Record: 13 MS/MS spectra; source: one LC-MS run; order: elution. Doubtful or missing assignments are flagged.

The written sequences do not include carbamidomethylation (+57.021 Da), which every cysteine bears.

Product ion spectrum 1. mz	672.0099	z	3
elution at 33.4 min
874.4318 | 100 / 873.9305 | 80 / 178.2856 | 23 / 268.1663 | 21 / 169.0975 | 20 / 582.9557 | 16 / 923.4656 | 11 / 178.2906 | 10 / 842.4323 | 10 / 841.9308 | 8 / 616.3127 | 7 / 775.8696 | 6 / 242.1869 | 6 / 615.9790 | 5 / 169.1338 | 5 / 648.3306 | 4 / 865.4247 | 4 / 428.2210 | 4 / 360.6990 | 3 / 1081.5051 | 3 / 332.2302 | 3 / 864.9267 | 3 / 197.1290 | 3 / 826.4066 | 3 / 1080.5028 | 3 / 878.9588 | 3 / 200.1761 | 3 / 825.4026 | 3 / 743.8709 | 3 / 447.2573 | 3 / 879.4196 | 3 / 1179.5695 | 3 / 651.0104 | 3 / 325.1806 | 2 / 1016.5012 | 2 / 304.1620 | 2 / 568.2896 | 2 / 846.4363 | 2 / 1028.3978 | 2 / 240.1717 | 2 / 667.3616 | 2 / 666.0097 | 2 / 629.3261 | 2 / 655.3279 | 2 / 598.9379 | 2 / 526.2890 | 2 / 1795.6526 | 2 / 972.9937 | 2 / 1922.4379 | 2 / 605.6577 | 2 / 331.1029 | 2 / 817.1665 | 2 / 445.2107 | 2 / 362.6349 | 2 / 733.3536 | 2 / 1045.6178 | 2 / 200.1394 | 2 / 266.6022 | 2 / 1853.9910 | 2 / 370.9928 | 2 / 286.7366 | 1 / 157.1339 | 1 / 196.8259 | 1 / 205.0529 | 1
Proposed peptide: APVPVYAHVSM[+15.9949]INGDDGKK
Probability: 99%
Mods: oxidation on M11 | Molecular formula: C88H140N24O28S | Mass error: +4.4 ppm | Intensity explained: 75% | Cleavages seen: 11 of 18 | Protein match: Glutamate--tRNA ligase (gltX, Q8XBN2) | Taxon: Escherichia coli
Peak annotations: y3 332.2302, y4 447.2573, y7 733.3536, y8 846.4363, y10 1080.5028, y11 1179.5695, y14(2+) 775.8696, y15(2+) 825.4026, y16(2+) 873.9305, y16(3+) 582.9557, y17(2+) 923.4656, y17(3+) 615.9790, y18(3+) 648.3306, b2 169.0975, b3 268.1663, y10-CH4SO 1016.5012, y14-CH4SO(2+) 743.8709, y16-CH4SO(2+) 841.9308, y16-H2O(2+) 864.9267, y16-NH3(2+) 865.4247, a3 240.1717, prec-H2O(3+) 666.0097, internal PVYAH 568.2896, internal PVYAHV 667.3616, y17(3+) isotope 616.3127, y16-CH4SO(2+) isotope 842.4323, y16(2+) isotope 874.4318, y10 isotope 1081.5051

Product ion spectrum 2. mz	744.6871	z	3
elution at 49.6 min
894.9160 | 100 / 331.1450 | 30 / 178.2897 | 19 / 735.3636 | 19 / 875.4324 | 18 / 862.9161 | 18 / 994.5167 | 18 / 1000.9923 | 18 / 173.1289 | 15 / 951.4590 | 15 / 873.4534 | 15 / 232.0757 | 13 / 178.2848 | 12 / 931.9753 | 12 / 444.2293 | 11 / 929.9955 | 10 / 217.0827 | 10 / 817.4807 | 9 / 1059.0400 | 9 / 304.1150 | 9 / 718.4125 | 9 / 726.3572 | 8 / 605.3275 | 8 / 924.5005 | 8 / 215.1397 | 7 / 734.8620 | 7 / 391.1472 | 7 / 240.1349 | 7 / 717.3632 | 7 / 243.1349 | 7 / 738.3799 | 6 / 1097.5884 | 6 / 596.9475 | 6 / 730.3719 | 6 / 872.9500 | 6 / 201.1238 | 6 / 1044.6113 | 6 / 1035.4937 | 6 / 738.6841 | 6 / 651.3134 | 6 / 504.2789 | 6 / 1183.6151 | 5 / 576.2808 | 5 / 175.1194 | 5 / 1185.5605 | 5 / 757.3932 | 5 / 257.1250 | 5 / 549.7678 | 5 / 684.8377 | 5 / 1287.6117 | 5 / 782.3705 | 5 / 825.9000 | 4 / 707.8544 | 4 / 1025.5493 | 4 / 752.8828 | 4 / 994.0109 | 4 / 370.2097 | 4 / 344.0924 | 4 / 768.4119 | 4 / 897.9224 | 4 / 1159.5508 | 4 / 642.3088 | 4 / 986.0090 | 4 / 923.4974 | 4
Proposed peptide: ACVIPEGM[+15.9949]VIGENAEEDARR
Probability: 60%
Peak annotations: y1 175.1194, y16(2+) 894.9160, y17(2+) 951.4590, y18(2+) 1000.9923, b2 232.0757, b3 331.1450, b4 444.2293, y16-CH4SO(2+) 862.9161, prec-H2O(3+) 738.6841

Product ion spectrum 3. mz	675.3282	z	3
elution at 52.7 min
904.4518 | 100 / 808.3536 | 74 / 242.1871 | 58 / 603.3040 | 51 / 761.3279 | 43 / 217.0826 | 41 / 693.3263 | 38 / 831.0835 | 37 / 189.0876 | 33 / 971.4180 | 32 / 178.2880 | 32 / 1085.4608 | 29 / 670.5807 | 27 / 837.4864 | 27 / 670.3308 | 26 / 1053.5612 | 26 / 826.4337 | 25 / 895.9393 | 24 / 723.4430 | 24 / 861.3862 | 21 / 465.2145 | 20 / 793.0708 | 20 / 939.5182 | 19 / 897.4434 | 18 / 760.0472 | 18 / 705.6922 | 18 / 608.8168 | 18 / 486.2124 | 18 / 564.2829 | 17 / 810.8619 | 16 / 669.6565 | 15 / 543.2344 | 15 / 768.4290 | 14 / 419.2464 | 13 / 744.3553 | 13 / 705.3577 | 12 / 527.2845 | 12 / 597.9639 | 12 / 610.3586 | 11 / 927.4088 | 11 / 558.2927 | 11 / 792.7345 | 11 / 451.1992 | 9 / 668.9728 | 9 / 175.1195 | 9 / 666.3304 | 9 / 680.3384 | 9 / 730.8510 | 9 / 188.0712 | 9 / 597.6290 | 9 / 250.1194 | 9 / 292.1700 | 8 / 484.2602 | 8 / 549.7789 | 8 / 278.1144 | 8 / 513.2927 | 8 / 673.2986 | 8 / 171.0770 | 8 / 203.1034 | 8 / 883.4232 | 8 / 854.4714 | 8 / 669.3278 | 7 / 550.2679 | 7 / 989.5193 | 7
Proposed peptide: SEPIKGDLLNYDEVM[+15.9949]ER
Probability: 90%
Mods: oxidation on M15 | Molecular formula: C86H138N22O32S | Mass error: +2.9 ppm | Intensity explained: 23% | Cleavages seen: 4 of 16 | Protein match: Formate acetyltransferase (pflB, A0A9Q6ZEF8) | Taxon: Escherichia coli
Peak annotations: y1 175.1195, y3 451.1992, y4 550.2679, y15(2+) 904.4518, y15(3+) 603.3040, b2 217.0826, y15-NH3(2+) 895.9393, a2 189.0876, prec-H2O(3+) 669.3278, prec-NH3(3+) 669.6565

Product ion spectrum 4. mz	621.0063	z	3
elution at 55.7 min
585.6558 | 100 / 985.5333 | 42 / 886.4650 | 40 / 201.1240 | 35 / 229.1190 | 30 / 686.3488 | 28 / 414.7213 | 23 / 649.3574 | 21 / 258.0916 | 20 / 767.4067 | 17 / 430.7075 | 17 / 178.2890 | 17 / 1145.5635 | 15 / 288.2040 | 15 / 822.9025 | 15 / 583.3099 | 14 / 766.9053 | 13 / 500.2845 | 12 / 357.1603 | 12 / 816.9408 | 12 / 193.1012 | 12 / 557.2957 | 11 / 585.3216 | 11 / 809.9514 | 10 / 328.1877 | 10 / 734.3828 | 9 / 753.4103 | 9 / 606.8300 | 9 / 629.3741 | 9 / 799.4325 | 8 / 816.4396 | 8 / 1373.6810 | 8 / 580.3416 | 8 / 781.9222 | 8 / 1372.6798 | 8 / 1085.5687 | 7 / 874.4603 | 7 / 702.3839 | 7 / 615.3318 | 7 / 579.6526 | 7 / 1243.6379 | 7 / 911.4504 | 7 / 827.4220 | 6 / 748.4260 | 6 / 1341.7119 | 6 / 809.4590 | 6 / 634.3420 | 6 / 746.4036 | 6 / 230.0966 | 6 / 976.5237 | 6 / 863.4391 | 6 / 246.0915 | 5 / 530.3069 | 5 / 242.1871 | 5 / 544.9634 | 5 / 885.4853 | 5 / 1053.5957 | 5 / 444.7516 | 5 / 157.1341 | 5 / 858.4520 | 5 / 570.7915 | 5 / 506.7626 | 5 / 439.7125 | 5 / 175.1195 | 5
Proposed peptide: IGQAHDIQIHVPYLEK
Probability: 90%
Mods: none | Molecular formula: C85H133N23O24 | Mass error: +4.1 ppm | Intensity explained: 13% | Cleavages seen: 7 of 15 | Protein match: RNA polymerase-associated protein RapA (rapA, P60241) | Taxon: Escherichia coli
Peak annotations: y5 649.3574, y6 748.4260, y7 885.4853, y12(2+) 746.4036, y13(2+) 781.9222, y15(2+) 874.4603, y15(3+) 583.3099, b8 863.4391, b9 976.5237, b10(2+) 557.2957, b11(2+) 606.8300, prec-NH3(3+) 615.3318

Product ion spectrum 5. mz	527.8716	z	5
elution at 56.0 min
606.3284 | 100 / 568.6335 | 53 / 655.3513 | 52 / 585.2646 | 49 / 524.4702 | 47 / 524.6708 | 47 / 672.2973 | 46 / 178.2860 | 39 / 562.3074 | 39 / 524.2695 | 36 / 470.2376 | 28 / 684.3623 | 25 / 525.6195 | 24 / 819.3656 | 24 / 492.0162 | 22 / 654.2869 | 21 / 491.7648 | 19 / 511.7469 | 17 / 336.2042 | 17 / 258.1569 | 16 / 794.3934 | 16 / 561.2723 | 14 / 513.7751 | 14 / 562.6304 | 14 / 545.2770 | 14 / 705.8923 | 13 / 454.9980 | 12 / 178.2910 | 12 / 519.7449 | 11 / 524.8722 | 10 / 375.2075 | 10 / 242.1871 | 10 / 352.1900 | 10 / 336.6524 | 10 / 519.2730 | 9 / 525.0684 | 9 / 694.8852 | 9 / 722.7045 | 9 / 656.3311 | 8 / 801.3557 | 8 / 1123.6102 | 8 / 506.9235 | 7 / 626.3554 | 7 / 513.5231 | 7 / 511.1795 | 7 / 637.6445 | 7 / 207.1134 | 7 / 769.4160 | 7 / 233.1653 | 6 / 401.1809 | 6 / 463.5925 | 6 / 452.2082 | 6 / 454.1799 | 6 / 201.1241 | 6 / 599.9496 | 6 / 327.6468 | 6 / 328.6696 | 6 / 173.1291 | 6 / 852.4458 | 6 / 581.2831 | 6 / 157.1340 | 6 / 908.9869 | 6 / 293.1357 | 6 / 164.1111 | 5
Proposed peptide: RTPDDSFLEWHKPASVLHNMVR
Probability: 99%
Mods: none | Molecular formula: C117H179N35O33S | Mass error: +3.4 ppm | Intensity explained: 69% | Cleavages seen: 13 of 21 | Protein match: Bifunctional polymyxin resistance protein ArnA (arnA, Q8XDZ3) | Taxon: Escherichia coli
Peak annotations: y4 519.2730, y5 656.3311, y5(2+) 328.6696, y6 769.4160, y10 1123.6102, y10(2+) 562.3074, y10(3+) 375.2075, y11(2+) 626.3554, y12(2+) 694.8852, y12(3+) 463.5925, y13(3+) 525.6195, y14(2+) 852.4458, y14(3+) 568.6335, y15(2+) 908.9869, y15(3+) 606.3284, y16(3+) 655.3513, y17(3+) 684.3623, y18(3+) 722.7045, b2 258.1569, b4 470.2376, b5 585.2646, b5(2+) 293.1357, b6 672.2973, b6(2+) 336.6524, b7 819.3656, b6-H2O 654.2869, b6-H2O(2+) 327.6468, b7-H2O 801.3557, b7-H2O(2+) 401.1809, prec-H2O(5+) 524.2695, prec-NH3(5+) 524.4702, internal EWHK 581.2831, prec-NH3(5+) isotope 524.6708, prec-NH3(5+) 2nd isotope 524.8722, prec-NH3(5+) 3rd isotope 525.0684

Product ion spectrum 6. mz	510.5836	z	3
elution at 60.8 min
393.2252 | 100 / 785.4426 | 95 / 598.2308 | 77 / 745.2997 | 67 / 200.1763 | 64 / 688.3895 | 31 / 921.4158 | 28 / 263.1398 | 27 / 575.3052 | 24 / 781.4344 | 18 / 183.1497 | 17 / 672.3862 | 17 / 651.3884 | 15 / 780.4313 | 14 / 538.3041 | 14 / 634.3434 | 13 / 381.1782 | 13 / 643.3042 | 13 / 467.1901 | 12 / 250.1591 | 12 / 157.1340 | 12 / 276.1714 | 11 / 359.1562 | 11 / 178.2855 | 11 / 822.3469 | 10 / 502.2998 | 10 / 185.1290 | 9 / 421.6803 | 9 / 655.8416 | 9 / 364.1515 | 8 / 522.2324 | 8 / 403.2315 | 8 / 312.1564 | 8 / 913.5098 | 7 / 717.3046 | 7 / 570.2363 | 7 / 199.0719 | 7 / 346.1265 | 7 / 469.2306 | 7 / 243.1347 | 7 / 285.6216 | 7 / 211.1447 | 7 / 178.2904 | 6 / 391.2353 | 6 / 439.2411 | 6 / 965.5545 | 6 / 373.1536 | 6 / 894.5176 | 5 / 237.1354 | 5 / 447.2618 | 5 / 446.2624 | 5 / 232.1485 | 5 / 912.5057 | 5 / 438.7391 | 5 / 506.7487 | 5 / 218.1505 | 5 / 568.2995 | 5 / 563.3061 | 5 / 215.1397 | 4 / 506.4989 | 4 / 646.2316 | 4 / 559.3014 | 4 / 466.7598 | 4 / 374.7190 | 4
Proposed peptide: VHDDMFPLEEVAK
Probability: 99%
Mods: none | Molecular formula: C68H104N16O22S | Mass error: +3.8 ppm | Intensity explained: 53% | Cleavages seen: 8 of 12 | Protein match: Exodeoxyribonuclease III (xthA, P09030) | Taxon: Escherichia coli
Peak annotations: y2 218.1505, y4 446.2624, y5 575.3052, y6 688.3895, y7 785.4426, y7(2+) 393.2252, y8(2+) 466.7598, b2 237.1354, b4 467.1901, b5 598.2308, b6 745.2997, b6(2+) 373.1536, b7(2+) 421.6803, b6-H2O(2+) 364.1515, a5 570.2363, a6 717.3046, internal PL-CO 183.1497, internal PL 211.1447, internal LE-CO 215.1397, internal LE 243.1347, internal PLEE 469.2306, internal PLEEV 568.2995

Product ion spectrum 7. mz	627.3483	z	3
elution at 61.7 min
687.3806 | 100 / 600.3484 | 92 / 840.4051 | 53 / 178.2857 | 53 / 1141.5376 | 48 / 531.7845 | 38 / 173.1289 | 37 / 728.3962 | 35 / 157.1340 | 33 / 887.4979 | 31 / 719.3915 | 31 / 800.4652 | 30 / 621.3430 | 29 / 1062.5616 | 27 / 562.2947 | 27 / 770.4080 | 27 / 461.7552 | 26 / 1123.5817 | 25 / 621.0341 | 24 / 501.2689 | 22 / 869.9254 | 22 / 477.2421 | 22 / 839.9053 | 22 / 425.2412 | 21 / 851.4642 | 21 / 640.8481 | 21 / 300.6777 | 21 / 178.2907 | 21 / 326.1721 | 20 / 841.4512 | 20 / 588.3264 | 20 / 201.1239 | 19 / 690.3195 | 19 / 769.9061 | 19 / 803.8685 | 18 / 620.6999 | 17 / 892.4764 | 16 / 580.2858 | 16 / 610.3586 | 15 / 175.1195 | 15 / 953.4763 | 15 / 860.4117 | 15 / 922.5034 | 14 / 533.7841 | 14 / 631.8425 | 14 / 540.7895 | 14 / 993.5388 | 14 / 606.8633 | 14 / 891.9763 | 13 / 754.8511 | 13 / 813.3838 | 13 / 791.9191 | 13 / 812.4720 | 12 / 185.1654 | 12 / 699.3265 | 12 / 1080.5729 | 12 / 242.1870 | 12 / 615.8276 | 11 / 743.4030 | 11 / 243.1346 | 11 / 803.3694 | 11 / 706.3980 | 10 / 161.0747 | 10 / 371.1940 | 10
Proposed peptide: LSHASLLEAASLSPSQLR
Probability: 90%
Mods: none | Molecular formula: C81H138N24O27 | Mass error: +3.6 ppm | Intensity explained: 41% | Cleavages seen: 8 of 17 | Protein match: 8-amino-7-oxononanoate synthase (bioF, Q8X823) | Taxon: Escherichia coli
Peak annotations: y1 175.1195, y5 600.3484, y5(2+) 300.6777, y6 687.3806, y7 800.4652, y8 887.4979, b2 201.1239, b8 851.4642, b9 922.5034, b9(2+) 461.7552, b10 993.5388, b11 1080.5729, b11(2+) 540.7895, b13(2+) 640.8481, b11-H2O 1062.5616, b11-H2O(2+) 531.7845, b12-H2O(2+) 588.3264, b13-H2O(2+) 631.8425, a2 173.1289, prec-H2O(3+) 621.3430, internal LE 243.1346

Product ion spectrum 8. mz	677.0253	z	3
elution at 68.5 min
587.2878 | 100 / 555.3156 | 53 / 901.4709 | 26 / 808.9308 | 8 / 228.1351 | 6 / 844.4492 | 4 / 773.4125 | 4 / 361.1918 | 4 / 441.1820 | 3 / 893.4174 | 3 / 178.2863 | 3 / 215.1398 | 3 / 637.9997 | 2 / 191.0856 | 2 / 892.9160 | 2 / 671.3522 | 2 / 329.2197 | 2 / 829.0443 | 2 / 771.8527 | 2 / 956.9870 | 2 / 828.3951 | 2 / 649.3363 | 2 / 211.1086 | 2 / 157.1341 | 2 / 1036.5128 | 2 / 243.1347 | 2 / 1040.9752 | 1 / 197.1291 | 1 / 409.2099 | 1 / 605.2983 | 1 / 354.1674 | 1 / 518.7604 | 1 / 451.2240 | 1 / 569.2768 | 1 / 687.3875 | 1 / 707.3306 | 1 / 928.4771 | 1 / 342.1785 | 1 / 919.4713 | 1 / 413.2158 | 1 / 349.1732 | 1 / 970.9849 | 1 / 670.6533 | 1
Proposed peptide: VQNAAGDIVSLRDVIESDK
Probability: 90%
Mods: none | Molecular formula: C85H145N25O32 | Mass error: +2.6 ppm | Intensity explained: 22% | Cleavages seen: 6 of 18 | Protein match: Mannose-6-phosphate isomerase (manA, P00946) | Taxon: Escherichia coli
Peak annotations: y3 349.1732, y12(2+) 687.3875, y14(2+) 773.4125, y15(2+) 808.9308, y16(2+) 844.4492, y17(2+) 901.4709, b2 228.1351, b3 342.1785, b4 413.2158, y18-NH3(2+) 956.9870, b2-NH3 211.1086, prec-NH3(3+) 671.3522

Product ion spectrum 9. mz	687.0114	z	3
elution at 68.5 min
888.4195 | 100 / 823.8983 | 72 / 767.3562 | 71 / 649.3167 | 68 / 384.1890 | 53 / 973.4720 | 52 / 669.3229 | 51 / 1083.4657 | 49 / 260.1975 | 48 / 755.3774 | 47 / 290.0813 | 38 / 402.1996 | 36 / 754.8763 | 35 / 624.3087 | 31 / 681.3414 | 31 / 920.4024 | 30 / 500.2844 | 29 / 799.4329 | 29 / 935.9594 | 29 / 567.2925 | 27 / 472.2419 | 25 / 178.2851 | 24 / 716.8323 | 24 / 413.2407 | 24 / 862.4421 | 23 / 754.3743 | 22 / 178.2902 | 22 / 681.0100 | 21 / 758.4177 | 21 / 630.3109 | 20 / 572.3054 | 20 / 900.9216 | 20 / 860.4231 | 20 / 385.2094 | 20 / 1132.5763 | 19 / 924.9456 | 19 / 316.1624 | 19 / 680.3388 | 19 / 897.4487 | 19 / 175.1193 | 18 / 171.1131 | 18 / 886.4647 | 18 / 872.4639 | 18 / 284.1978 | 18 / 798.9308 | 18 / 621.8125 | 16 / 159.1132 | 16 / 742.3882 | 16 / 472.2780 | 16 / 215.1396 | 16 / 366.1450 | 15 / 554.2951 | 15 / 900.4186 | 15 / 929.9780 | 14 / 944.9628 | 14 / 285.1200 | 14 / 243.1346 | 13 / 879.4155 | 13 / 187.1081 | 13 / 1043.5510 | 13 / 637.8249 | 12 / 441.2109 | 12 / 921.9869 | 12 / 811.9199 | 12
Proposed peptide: LGIELTNCYEHSGLPDIK
Probability: 90%
Mods: only the fixed ones | Molecular formula: C90H143N23O30S | Mass error: +1.5 ppm | Intensity explained: 40% | Cleavages seen: 8 of 17 | Protein match: HTH-type transcriptional regulator EbgR (ebgR, P06846) | Taxon: Escherichia coli
Peak annotations: y2 260.1975, y4 472.2780, y12(2+) 716.8323, y13(2+) 767.3562, y14(2+) 823.8983, y15(2+) 888.4195, y16(2+) 944.9628, y16(3+) 630.3109, y17(2+) 973.4720, y17(3+) 649.3167, b2 171.1131, b3 284.1978, b4 413.2407, b16(2+) 900.4186, y15-H2O(2+) 879.4155, y16-H2O(2+) 935.9594, prec-H2O(3+) 681.0100, prec-NH3(3+) 681.3414, b16(2+) isotope 900.9216

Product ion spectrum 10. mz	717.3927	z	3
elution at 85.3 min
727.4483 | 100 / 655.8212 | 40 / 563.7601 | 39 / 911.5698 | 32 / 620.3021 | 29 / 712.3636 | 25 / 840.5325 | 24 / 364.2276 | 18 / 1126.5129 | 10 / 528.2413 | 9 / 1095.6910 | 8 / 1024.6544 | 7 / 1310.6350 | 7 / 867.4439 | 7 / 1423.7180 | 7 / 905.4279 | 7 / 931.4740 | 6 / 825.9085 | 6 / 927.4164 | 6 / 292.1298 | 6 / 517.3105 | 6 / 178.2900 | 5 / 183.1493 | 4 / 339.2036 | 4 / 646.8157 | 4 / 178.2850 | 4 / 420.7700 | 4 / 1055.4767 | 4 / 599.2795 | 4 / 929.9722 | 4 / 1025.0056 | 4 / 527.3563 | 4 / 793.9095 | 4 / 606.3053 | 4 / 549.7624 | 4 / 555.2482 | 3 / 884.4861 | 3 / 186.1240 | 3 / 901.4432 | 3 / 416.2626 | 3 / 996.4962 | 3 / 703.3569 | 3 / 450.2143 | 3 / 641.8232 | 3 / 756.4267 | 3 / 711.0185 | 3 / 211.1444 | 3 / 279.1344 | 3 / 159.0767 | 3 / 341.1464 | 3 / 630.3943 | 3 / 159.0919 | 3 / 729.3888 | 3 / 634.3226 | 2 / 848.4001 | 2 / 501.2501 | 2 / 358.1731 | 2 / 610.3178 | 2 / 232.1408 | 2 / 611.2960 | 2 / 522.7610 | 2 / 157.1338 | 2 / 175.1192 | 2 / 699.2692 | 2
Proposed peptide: GFHNCTPIQALALPLTLAGR
Probability: 99%
Mods: only the fixed ones | Molecular formula: C96H156N28O26S | Mass error: +4.5 ppm | Intensity explained: 77% | Cleavages seen: 11 of 19 | Protein match: ATP-dependent RNA helicase RhlB (rhlB, Q8XAT4) | Taxon: Escherichia coli
Peak annotations: y1 175.1192, y2 232.1408, y4 416.2626, y5 517.3105, y6 630.3943, y7 727.4483, y7(2+) 364.2276, y8 840.5325, y8(2+) 420.7700, y9 911.5698, y10 1024.6544, y11 1095.6910, b8 927.4164, b9 1055.4767, b9(2+) 528.2413, b10 1126.5129, b10(2+) 563.7601, b11(2+) 620.3021, b12 1310.6350, b12(2+) 655.8212, b13 1423.7180, b13(2+) 712.3636, b6-H2O 699.2692, b10-NH3(2+) 555.2482, b11-H2O(2+) 611.2960, b12-H2O(2+) 646.8157, b13-H2O(2+) 703.3569, internal PI-CO 183.1493, internal PI 211.1444, internal PIQ 339.2036

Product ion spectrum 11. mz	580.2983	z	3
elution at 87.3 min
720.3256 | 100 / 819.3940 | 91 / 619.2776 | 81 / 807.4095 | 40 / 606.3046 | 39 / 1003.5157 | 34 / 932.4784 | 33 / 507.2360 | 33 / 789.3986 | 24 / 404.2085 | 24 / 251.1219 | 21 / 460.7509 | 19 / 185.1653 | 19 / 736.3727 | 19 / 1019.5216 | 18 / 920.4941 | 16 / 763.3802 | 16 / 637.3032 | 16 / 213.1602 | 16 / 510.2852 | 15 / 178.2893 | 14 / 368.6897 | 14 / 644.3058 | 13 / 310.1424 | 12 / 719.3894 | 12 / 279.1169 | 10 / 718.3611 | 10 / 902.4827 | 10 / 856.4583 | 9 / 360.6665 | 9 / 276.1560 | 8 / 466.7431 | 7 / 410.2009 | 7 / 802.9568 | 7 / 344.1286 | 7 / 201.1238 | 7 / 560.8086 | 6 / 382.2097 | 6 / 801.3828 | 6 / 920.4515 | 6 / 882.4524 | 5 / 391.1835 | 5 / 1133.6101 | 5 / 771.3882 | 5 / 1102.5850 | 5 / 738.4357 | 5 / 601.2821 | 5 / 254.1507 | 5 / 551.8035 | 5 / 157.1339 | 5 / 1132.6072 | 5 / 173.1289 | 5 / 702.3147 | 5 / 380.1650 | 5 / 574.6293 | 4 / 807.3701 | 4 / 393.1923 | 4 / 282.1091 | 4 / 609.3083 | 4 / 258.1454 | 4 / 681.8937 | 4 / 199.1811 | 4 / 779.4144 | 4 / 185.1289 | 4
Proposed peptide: MFTGSIVAIVTPMDEK
Probability: 99%
Mods: none | Molecular formula: C77H127N17O24S2 | Mass error: +2.8 ppm | Intensity explained: 67% | Cleavages seen: 10 of 15 | Protein match: 4-hydroxy-tetrahydrodipicolinate synthase (dapA, P63944) | Taxon: Escherichia coli
Peak annotations: y2 276.1560, y3 391.1835, y5 619.2776, y5(2+) 310.1424, y6 720.3256, y6(2+) 360.6665, y7 819.3940, y7(2+) 410.2009, y8 932.4784, y8(2+) 466.7431, y9 1003.5157, y10 1102.5850, b2 279.1169, b3 380.1650, b6 637.3032, b7 736.3727, b8 807.4095, b9 920.4941, y2-H2O 258.1454, y6-H2O 702.3147, y7-H2O 801.3828, b7-H2O 718.3611, b8-H2O 789.3986, b9-H2O 902.4827, a2 251.1219, a6 609.3083, a8 779.4144, internal AI-CO 157.1339, internal SI-CO 173.1289, internal AI 185.1289, internal IV-CO 185.1653, internal SI 201.1238, internal IV 213.1602, internal PMD 344.1286

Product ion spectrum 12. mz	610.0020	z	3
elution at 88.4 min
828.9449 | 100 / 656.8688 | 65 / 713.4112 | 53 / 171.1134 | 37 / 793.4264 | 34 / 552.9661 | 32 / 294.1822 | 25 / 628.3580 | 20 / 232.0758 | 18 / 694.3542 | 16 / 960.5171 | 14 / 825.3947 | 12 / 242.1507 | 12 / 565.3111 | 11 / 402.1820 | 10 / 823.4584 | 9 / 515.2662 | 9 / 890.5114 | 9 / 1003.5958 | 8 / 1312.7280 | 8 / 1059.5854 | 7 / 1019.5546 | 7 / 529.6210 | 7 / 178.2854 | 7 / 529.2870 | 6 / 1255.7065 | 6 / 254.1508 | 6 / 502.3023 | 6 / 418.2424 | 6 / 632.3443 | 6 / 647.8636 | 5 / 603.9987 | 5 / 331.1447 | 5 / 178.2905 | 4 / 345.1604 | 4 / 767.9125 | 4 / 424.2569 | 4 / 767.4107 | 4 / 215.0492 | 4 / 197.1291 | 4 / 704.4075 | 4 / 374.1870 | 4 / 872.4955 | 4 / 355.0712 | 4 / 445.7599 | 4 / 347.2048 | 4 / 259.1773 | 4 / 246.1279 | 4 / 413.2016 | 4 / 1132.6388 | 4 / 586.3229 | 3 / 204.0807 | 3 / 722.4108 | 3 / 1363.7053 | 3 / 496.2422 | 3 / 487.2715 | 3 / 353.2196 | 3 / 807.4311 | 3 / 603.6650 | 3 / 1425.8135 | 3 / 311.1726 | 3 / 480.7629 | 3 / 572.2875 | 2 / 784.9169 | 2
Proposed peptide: ITPHIISQIMEFAATR
Probability: 90%
Mods: none | Molecular formula: C82H134N22O23S | Mass error: +7.0 ppm | Intensity explained: 19% | Cleavages seen: 7 of 15 | Protein match: Putative DNA repair helicase RadD (radD, P33919) | Taxon: Escherichia coli
Peak annotations: y3 347.2048, y4 418.2424, y5 565.3111, y6 694.3542, y7 825.3947, y7(2+) 413.2016, y14(2+) 807.4311, b8 890.5114, b8(2+) 445.7599, b9 1003.5958, b9(2+) 502.3023, b11(2+) 632.3443, b2-H2O 197.1291, b3-H2O 294.1822, b8-H2O 872.4955, b14-H2O(2+) 767.9125, prec-H2O(3+) 603.9987
Another precursor seems to contribute: AVACLGPVVHTLLSDFK, charge 3, m/z 609.67; its peaks: b2 171.1134, b3 242.1507, b4 402.1820, y4 496.2422, b5 515.2662, b6 572.2875, y6 722.4108, y7 823.4584, y8 960.5171, y9 1059.5854, y11 1255.7065, y12 1312.7280, y13 1425.8135

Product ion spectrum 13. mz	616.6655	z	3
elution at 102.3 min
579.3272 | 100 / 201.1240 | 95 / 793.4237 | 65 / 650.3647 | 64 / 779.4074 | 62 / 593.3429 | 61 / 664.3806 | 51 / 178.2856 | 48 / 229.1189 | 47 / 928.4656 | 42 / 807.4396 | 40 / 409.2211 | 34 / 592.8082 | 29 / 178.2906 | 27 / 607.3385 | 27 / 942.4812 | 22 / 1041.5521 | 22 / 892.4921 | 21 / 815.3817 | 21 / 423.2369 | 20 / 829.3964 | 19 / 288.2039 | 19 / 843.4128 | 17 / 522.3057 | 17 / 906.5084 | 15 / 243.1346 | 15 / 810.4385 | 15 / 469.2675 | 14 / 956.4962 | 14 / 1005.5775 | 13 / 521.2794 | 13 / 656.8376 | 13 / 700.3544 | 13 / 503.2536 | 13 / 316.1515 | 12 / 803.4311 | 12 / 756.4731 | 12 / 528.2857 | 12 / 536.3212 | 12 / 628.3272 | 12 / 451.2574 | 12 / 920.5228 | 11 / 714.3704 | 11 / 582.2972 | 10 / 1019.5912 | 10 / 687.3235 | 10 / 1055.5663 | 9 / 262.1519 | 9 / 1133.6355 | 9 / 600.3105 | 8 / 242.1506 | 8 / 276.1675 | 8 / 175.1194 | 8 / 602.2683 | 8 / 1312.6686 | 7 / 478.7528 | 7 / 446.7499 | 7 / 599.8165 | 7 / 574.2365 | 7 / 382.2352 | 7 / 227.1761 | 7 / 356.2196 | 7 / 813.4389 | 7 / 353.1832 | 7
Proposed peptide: M[+15.9949]THKATEILTGKVM[+15.9949]QK
Probability: 90%
Mods: oxidation on M1 and oxidation on M14 | Molecular formula: C78H138N22O25S2 | Mass error: +5.5 ppm | Intensity explained: 11% | Cleavages seen: 5 of 15 | Protein match: Uncharacterized oxidoreductase YbbO (ybbO, P0AFP4) | Taxon: Escherichia coli
Peak annotations: y4 521.2794, y7 807.4396, y8 920.5228, b7 815.3817, b8 928.4656, b9 1041.5521, b11(2+) 600.3105

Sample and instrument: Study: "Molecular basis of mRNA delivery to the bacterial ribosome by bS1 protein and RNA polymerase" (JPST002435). Sample origin: Escherichia coli. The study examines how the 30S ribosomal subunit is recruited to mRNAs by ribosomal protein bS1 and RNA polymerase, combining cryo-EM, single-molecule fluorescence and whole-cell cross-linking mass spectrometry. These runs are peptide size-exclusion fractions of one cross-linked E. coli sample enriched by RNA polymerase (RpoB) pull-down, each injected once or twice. The sample: fraction: peptide SEC fraction 9. The protease here was trypsin. The fragmentation method was HCD, and the measurements were made on Orbitrap Fusion Lumos.